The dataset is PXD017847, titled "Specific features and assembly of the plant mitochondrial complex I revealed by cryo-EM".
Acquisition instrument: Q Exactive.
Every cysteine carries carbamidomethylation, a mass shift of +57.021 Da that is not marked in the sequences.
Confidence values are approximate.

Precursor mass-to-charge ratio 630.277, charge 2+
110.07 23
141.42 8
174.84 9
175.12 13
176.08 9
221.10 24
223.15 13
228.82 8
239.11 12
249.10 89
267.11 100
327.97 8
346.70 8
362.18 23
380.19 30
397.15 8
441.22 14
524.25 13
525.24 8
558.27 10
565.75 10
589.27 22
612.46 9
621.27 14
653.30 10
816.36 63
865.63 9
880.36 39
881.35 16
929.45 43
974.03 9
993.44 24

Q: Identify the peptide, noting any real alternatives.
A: EHIYEM[Oxidation]HER (very strong, 99%)

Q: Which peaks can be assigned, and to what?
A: imm(H) = 110.07, y1 = 175.12, a2 = 239.11, b2-H2O = 249.10, b2 = 267.11, b3-H2O = 362.18, b3 = 380.19, y3 = 441.22, y4-CH4SO = 524.25, b4-H2O = 525.24, y8^2 = 565.75, prec-H2O^2 = 621.27, y5-CH4SO = 653.30, y6-CH4SO = 816.36, y6 = 880.36, y6 iso1 = 881.35, y7-CH4SO = 929.45, y7 = 993.44

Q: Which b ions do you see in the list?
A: b2 and b3.

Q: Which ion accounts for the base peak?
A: The ion observed at m/z 267.11 is b2. It represents the first 2 residues (EH), charge 1+.

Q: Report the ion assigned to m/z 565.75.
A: The annotation at m/z 565.75 is y8^2, which stands for the last 8 residues (HIYEMHER), charge 2+.